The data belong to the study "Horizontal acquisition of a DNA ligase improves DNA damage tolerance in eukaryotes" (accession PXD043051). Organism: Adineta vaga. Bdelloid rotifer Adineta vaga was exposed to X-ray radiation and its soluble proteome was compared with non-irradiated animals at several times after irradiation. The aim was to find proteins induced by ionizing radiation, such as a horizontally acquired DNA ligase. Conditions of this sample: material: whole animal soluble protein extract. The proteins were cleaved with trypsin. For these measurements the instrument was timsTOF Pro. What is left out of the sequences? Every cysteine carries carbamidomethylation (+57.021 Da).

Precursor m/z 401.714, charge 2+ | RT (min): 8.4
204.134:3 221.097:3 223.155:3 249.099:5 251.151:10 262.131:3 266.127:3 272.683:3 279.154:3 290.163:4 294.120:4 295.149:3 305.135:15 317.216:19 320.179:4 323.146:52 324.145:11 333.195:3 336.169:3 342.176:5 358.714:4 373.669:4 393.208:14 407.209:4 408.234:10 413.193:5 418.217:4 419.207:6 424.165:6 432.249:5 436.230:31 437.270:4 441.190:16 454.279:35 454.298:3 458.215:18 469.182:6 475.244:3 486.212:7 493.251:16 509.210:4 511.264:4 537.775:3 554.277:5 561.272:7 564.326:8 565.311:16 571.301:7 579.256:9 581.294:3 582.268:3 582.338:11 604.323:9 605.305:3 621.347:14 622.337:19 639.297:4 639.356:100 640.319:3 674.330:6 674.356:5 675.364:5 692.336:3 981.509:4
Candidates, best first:
1. YGQHLGK (confidence 99%)
Mods: none | Elemental formula: C36H55N11O10 | Share of listed intensity explained: 56% | Backbone bonds with an ion: 5 of 6 | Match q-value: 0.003 | Neutral mass: 801.413 Da | Order not shown by the fragments: G6-K7
Identified fragments:
m/z 204.134: y2
m/z 317.216: y3
m/z 320.179: y6^2
m/z 323.146: int(GQH)
m/z 393.208: prec-17^2
m/z 436.230: int(GQHL)
m/z 454.279: y4
m/z 458.215: a4
m/z 469.182: b4-17
m/z 486.212: b4
m/z 565.311: y5-17
m/z 581.294: b5-18
m/z 582.268: b5-17
m/z 582.338: y5
m/z 622.337: y6-17
m/z 639.297: b6-17
m/z 639.356: y6